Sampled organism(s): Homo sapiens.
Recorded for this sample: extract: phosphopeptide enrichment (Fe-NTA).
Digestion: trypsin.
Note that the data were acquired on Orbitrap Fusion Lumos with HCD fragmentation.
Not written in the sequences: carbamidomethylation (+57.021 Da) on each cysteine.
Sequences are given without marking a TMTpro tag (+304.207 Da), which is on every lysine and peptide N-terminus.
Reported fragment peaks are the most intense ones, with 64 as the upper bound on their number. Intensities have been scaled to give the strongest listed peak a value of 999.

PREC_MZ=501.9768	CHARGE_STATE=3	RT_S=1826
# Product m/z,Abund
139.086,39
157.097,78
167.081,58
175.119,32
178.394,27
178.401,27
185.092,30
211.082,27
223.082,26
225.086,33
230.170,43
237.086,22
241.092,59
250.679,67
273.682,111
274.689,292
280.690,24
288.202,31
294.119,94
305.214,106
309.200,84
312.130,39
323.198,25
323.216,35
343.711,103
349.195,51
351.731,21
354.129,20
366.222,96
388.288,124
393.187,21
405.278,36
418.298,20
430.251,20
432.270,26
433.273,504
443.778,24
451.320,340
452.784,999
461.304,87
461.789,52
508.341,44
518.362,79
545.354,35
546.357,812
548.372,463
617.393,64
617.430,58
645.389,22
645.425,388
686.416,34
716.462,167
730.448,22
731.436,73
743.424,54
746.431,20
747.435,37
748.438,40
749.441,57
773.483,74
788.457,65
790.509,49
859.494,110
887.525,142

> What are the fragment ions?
{"451.320": "y1", "788.457": "y4", "887.525": "y5", "433.273": "b1", "546.357": "b2", "617.393": "b3", "716.462": "b4", "405.278": "a1", "518.362": "a2", "305.214": "cleaved tag"}

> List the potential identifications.
- QLAVAHEK: confident

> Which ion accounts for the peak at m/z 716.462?
m/z 716.462 is labelled b4, which refers to the first 4 residues (QLAV), charge 1+.